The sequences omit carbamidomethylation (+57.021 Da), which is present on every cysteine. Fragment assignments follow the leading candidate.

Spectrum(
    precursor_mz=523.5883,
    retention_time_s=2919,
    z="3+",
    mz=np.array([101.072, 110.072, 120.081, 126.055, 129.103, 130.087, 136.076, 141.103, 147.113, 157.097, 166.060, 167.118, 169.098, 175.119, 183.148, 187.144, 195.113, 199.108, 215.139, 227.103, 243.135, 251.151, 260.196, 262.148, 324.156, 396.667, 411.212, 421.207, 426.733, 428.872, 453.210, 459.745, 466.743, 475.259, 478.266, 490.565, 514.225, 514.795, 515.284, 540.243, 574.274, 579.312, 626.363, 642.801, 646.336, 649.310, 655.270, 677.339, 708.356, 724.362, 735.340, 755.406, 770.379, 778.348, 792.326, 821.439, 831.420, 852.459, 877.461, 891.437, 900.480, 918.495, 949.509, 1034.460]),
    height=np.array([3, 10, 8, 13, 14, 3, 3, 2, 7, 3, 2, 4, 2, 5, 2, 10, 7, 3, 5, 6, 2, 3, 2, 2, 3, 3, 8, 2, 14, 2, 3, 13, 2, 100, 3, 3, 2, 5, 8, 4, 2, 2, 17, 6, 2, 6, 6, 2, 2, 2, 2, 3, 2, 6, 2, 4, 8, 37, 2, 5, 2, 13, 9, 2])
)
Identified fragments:
175.119,y1 +R
453.210,y3 +YD
540.243,y4 +S
655.270,y5 +D
792.326,y6 +H
396.667,y6++
1034.460,y8 +Q[+0.9840]L
574.274,y9++ +L
642.801,y10++ +H
428.872,y10+++
735.340,y12++ +GQ
490.565,y12+++
157.097,b2 +VG
646.336,b6-H2O
129.103,a2
101.072,immonium Q
110.072,immonium H
136.076,immonium Y
ID: VGQHLQ[+0.9840]LHDSYDR
Reliability: confident, 98%
Mods: deamidation on Q6; Calculated mass: 1567.7379 Da; Intensity explained: 17%; Cleavages seen: 10 of 12; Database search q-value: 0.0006; Protein match: Myosin-binding protein C, cardiac-type (MYBPC3, Q14896); Residues: 203-215; Protein's organism: Homo sapiens; Measured neutral mass: 1567.743 Da

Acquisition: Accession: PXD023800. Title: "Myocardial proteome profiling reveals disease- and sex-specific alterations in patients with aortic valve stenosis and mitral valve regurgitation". Derived from Homo sapiens. The sample: run type: pooled QC; method: Q Exactive HF-X, label-free data-dependent acquisition, unfractionated. The proteins were cleaved with trypsin. The spectra were recorded with HCD fragmentation.